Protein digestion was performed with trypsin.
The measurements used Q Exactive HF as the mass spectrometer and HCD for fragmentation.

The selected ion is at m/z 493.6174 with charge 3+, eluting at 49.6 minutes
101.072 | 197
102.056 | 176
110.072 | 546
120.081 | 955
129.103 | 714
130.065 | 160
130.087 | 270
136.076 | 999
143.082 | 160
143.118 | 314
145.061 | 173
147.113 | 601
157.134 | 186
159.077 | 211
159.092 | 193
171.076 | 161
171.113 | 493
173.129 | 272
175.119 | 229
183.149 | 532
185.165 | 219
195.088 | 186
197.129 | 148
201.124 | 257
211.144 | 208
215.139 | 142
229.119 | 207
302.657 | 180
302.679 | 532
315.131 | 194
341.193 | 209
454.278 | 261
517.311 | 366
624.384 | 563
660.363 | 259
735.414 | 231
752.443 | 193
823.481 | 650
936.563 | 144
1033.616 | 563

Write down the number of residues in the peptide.
Residue count: 15.

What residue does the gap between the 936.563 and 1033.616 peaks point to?
Spacing 97.053 -> proline (P), residue mass 97.053.

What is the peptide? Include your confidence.
IGSSTPIAQGLLGHK
Confidence in the match: 99%

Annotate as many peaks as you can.
immonium Q (101.072); immonium H (110.072); y1-H2O (129.103); y1-NH3 (130.087); a2 (143.118); int. GS (145.061); y1 (147.113); b2 (171.113); int. PI-CO (183.149); int. GH (195.088); int. PI (211.144); y3 (341.193); y4 (454.278); y10²⁺ (517.311); y6 (624.384); y7-NH3 (735.414); y7 (752.443); y8 (823.481); y9 (936.563); y10 (1033.616)

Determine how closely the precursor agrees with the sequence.
Referenced to the computed m/z of 493.6157, the error is +3.4 ppm.

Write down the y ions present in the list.
y1, y3, y4, y6, y7, y8, y9 and y10.